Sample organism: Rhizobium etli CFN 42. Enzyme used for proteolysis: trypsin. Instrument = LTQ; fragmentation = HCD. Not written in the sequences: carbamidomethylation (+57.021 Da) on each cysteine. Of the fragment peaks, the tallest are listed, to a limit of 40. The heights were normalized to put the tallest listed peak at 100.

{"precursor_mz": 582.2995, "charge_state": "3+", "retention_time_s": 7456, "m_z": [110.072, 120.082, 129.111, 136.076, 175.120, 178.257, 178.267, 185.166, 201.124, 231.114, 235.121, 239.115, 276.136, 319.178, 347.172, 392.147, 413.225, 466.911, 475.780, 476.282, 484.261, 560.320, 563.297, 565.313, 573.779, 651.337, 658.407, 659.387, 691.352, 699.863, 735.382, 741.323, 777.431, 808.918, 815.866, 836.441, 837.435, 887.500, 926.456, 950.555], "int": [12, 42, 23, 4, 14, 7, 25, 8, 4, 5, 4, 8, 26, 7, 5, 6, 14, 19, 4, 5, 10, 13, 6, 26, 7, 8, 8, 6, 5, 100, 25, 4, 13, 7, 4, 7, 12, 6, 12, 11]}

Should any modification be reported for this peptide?
The answer is no.

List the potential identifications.
AGFAPGDAREDWAIIR (prob. 99%)

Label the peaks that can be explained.
y1 175.12
y5 658.41
y9^2 565.31
y11^2 651.34
y12^2 699.86
y13^2 735.38
y14^2 808.92
y15^2 837.44
b3 276.14
b4 347.17
y12-NH3^2 691.35
a4 319.18
immonium F 120.08

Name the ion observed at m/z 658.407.
What appears at m/z 658.407 is y5, namely the last 5 residues (WAIIR), charge 1+.